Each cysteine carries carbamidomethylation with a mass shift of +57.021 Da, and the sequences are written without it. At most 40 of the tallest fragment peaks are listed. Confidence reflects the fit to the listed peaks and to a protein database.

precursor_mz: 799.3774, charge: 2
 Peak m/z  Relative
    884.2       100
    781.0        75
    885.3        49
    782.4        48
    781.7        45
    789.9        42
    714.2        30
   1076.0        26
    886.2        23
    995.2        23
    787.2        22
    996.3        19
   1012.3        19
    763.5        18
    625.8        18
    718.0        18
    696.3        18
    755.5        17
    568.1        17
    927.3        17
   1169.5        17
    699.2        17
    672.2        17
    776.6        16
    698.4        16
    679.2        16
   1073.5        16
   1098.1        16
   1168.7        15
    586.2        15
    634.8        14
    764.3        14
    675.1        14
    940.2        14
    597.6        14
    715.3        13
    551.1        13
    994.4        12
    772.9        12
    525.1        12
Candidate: SPSNSIQPDFYTNK, strong, 90%
Chemical formula: C70H104N18O25
Precursor error: -1.1 ppm
Measured neutral mass: 1596.740 Da
Residues the ladder does not order: S1-I6, Y11-K14
Peak assignments:
y4 525.1
b6-H2O 568.1
b6 586.2
y5 672.2
b7-H2O 696.3
b7 714.2
b7 isotope 715.3
y6 787.2
p-H2O++ 789.9
y7 884.2
y7 isotope 885.3
y8-H2O 994.4
y8 1012.3
b10 1073.5

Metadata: Proteolysis: trypsin. Peptide fragmentation: CID. Fragments were measured at unit resolution, so match them within 0.5 m/z.